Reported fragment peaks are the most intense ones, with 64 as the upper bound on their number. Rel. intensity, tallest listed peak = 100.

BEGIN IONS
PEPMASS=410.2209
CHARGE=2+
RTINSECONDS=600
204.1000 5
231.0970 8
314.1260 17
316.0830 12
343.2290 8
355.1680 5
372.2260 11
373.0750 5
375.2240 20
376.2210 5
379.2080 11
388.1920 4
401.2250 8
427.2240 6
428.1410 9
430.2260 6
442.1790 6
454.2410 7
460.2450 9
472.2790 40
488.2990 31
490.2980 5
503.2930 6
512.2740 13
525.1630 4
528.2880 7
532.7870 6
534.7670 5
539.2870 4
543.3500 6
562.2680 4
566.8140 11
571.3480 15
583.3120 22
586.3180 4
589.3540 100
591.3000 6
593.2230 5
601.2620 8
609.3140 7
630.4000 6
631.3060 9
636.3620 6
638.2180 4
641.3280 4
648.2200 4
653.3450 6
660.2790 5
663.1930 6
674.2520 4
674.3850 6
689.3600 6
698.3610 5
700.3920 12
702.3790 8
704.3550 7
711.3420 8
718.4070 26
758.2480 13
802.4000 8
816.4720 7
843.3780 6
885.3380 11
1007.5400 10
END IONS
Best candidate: TETIKEV
Reliability: 0.98
Could also be: none close
Formula: C35H62N8O14
Theoretical neutral mass: 818.4385 Da
Precursor mass error: -13.8 ppm
Intensity explained: 42%
Bond coverage: 5 of 6
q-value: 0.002
Order taken from the database: K5-E6
Assigned peaks:
mz,ion
375.2240,y(3)
488.2990,y(4)
589.3540,y(5)
718.4070,y(6)
231.0970,b(2)
702.3790,b(6)
571.3480,y(5)-H2O
700.3920,y(6)-H2O
427.2240,b(4)-H2O
401.2250,precursor-H2O^2
472.2790,int. ETIK

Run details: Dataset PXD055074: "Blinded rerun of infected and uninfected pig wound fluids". Sample species: Sus scrofa domesticus. Blinded re-analysis of 12 day-1 wound fluid samples from minipig partial thickness wounds that were infected with Staphylococcus aureus, Pseudomonas aeruginosa, or left uninfected (4 per group), to test whether the peptide extraction and LC-MS/MS peptidomics workflow is reproducible. Sample order was randomized and the key kept secret. Recorded for this sample: material: wound fluid from dressing; time: 24 hours post infection (day 1); extract: endogenous peptides (30 kDa filtrate). The enzyme used for digestion was trypsin. What were the spectra measured on? timsTOF HT.